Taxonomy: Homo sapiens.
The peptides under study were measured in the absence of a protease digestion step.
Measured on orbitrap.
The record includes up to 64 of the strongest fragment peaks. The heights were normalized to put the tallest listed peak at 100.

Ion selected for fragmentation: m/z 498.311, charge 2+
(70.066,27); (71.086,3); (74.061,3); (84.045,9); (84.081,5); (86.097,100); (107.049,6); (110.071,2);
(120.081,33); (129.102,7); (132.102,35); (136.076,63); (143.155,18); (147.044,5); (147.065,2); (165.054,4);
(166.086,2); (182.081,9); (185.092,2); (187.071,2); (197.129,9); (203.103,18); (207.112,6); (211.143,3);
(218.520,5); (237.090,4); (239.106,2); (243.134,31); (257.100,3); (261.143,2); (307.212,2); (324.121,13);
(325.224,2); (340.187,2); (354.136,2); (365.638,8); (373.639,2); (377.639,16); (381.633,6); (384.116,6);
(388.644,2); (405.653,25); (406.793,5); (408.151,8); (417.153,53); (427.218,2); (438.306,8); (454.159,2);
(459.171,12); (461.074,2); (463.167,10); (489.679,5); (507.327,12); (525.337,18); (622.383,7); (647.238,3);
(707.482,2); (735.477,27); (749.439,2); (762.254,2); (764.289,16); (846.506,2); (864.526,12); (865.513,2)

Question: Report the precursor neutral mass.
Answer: Evaluating 2 × (m/z − 1.00728) gives 994.607 Da.

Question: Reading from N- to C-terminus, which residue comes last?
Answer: That is leucine or isoleucine (L/I).

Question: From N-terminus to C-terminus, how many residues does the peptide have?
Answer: Length: 9 residues.

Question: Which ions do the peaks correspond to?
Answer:
y1: 132.102
y2: 261.143
b3: 325.224
b4: 438.306
b5: 525.337
b6: 622.383
b7: 735.477
b8: 864.526
y2-H2O: 243.134
b3-H2O: 307.212
b4-NH3++: 211.143
b5-H2O: 507.327
b8-H2O: 846.506
a7: 707.482
int PLE: 340.187
int SPLE: 427.218
immonium P: 70.066
immonium E-H2O: 84.045
immonium K-NH3: 84.081
immonium L/I: 86.097

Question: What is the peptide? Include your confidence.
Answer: KPVISPLEL
Confidence: almost certain
Also possible: n/a

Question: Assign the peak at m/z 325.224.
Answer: That peak, m/z 325.224, is b3: the first 3 residues (KPV), charge 1+.

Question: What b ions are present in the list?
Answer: b3, b4, b5, b6, b7 and b8.

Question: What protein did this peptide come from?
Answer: Serine/threonine-protein kinase N2 (PKN2, Q16513), residues 209 to 217.

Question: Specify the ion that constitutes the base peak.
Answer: Ion: immonium L/I. m/z: 86.097. Corresponds to the immonium ion of leucine or isoleucine.